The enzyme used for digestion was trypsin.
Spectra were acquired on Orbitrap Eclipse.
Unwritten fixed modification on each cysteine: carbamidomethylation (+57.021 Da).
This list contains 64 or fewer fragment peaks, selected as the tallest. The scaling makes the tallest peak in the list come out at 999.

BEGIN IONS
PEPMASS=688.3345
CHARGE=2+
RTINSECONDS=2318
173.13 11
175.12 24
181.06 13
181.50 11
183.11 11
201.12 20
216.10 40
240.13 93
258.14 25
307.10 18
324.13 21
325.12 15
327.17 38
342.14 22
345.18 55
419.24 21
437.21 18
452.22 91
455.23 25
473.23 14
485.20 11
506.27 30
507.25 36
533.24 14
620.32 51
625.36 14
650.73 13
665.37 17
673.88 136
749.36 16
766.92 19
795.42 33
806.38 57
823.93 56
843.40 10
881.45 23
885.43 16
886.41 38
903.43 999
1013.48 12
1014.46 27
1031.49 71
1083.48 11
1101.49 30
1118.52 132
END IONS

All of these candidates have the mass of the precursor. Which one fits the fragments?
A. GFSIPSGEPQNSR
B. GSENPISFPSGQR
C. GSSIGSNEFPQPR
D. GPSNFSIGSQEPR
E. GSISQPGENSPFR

Answer: E
b and y ion matches: 1 for A, 2 for B, 3 for C, 1 for D and 13 for E.

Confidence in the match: 0.99
Matched peaks: 173.13 int(SI-CO), 175.12 y1, 183.11 int(SI-H2O), 201.12 int(SI), 216.10 int(SQ), 240.13 b3-H2O, 258.14 b3, 327.17 b4-H2O, 345.18 b4, 419.24 y3, 452.22 y8^2, 455.23 b5-H2O, 473.23 b5, 485.20 int(PGENS), 506.27 y4, 507.25 y9-H2O^2, 620.32 y5, 749.36 y6, 806.38 y7, 885.43 y8-H2O, 886.41 y8-NH3, 903.43 y8, 1013.48 y9-H2O, 1014.46 y9-NH3, 1031.49 y9, 1101.49 y10-NH3, 1118.52 y10